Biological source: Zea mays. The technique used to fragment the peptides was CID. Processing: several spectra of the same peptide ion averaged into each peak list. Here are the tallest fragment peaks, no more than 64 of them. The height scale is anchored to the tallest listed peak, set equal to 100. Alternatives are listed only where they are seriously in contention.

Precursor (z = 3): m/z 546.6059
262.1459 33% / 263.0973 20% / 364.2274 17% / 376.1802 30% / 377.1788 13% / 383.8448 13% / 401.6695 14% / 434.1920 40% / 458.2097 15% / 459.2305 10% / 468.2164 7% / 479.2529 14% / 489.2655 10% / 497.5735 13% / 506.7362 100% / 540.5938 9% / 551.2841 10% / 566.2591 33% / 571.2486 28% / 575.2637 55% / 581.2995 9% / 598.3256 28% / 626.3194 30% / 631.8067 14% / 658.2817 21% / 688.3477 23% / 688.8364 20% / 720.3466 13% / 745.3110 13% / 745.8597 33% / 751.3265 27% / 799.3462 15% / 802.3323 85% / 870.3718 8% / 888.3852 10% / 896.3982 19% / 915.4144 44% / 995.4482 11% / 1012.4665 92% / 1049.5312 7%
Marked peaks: 262.1459 y2; 263.0973 b2; 364.2274 int(LLH); 376.1802 b3; 377.1788 b3 M+1; 401.6695 y8²⁺; 434.1920 y4; 458.2097 y9²⁺; 459.2305 y13³⁺; 479.2529 int(DLLH); 489.2655 b4; 497.5735 y14³⁺; 506.7362 y10²⁺; 540.5938 precursor-H2O³⁺; 566.2591 y11-H2O²⁺; 571.2486 y5; 575.2637 y11²⁺; 598.3256 a5; 626.3194 b5; 631.8067 y12²⁺; 658.2817 y6; 688.3477 y13²⁺; 745.3110 y7; 745.8597 y14²⁺; 802.3323 y8; 915.4144 y9; 995.4482 y10-NH3; 1012.4665 y10; 1049.5312 b10-H2O
Rank 1: FDLLHPLGSSHGDSR (almost certain)
Mods: none
Molecular formula: C71H108N22O23
Calculated mass: 1636.7958 Da
Order not fixed by the main ion series: G12-D13, S14-R15